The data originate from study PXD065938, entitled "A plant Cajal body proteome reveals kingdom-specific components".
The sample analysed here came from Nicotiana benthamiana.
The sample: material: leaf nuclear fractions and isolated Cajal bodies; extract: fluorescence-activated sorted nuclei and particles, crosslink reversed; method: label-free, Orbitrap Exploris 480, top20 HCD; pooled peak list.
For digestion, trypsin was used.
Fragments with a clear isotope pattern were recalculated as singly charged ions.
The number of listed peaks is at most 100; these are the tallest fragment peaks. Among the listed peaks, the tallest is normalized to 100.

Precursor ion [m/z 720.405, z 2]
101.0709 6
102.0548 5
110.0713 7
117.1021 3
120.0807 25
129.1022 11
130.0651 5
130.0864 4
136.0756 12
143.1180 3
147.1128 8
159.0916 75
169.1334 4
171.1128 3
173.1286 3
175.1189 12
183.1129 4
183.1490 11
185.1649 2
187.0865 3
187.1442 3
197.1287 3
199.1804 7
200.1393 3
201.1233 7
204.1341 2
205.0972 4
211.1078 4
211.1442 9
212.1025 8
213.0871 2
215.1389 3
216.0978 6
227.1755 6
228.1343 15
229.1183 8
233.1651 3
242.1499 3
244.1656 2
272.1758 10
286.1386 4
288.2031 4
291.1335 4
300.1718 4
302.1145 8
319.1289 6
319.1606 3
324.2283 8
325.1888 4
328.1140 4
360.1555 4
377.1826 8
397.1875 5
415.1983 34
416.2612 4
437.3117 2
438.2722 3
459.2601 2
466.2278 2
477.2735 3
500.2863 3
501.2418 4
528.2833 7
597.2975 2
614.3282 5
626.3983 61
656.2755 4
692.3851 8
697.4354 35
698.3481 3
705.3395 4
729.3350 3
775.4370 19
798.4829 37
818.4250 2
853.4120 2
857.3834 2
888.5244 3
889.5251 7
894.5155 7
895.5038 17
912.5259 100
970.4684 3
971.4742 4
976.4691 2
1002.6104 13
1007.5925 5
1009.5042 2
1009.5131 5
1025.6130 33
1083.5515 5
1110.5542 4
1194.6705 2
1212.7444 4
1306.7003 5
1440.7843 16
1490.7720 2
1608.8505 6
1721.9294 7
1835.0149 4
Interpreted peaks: 101.0709 [immonium Q] | 159.0916 [immonium W] | 175.1189 [y1] | 183.1490 [int(PL-28)] | 200.1393 [int(LN-28)] | 201.1233 [a2] | 211.1078 [b2-18] | 211.1442 [int(PL)] | 216.0978 [int(NT)] | 228.1343 [int(LN)] | 229.1183 [b2] | 242.1499 [int(LQ)] | 272.1758 [int(WL-28)] | 288.2031 [y2] | 300.1718 [int(WL)] | 302.1145 [int(DW)] | 397.1875 [b3-18] | 415.1983 [b3] | 416.2612 [y3] | 500.2863 [a4] | 528.2833 [b4] | 626.3983 [y5] | 697.4354 [y6] | 798.4829 [y7] | 894.5155 [y8-18] | 895.5038 [y8-17] | 912.5259 [y8] | 1007.5925 [y9-18] | 1025.6130 [y9] | 1194.6705 [y10-17]
Best hit: LDWLNTAPLQLR
Confidence: high, 99%
Elemental formula: C66H106N18O18; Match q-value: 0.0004; Observed mass: 1438.795 Da; Order not fixed by the main ion series: L1-D2, P8-L9